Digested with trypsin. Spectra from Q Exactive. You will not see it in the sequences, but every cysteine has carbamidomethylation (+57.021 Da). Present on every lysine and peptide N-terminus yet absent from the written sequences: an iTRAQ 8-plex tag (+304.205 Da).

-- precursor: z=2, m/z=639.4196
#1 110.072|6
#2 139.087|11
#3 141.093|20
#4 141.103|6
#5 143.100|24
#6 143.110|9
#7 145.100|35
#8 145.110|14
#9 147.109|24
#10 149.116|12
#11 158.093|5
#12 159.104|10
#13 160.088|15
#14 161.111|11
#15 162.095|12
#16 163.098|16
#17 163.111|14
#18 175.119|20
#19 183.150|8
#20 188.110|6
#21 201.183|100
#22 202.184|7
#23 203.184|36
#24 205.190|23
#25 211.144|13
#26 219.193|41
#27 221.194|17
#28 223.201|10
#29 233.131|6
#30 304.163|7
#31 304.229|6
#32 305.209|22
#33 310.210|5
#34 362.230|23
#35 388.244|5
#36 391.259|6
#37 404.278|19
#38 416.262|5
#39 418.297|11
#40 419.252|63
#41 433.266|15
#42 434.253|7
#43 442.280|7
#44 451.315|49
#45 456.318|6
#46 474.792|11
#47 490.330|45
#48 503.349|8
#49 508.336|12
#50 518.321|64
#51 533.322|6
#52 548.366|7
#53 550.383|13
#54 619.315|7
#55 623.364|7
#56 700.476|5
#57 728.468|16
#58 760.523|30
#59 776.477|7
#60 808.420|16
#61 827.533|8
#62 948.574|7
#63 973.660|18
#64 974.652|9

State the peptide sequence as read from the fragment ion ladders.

The precursor's neutral mass is 1276.825 Da, given m/z 639.4196 and charge 2+.

Start at 19.018 (water plus a proton) and follow the y series from the C-terminus:
y1 451.315: +432.297 = K(+304.21)
y2 550.383: +99.068 = V
y4 760.523: +210.140 = a gap that may be L/I + P (this step gives no order)
Subtract the last y ion from the whole peptide (MH+): 517.31 = a gap that may be G + R, or N + V, after taking off the terminal +304.21 (this step gives no order)

b ions read from the N-terminal end; the starting point is a proton (1.007):
b1 362.230: +361.223 = G with the terminal +304.21
b2 419.252: +57.022 = G
b3 518.321: +99.069 = V
b5 728.468: +210.147 = a gap that may be L/I + P (this step gives no order)
b6 827.533: +99.065 = V
From the end of the b ladder to the whole peptide (MH+, less water): 432.29 = K(+304.21)

Putting the steps together: GGV{210.147}VK. This is not a full sequence.

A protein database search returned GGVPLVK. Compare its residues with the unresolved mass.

PL accounts for the 210.147 gap (calc. 210.137).
Peptide mass: 1276.833 Da (calculated).

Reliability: probable, 95%
Ion assignments: b3 (518.32); b2 (419.25); y1 (451.32); a3 (490.33); y4 (760.52); b1 (362.23); whole tag (305.21); b5 (728.47); y2 (550.38); b6 (827.53); a2 (391.26); VPL internal (310.21)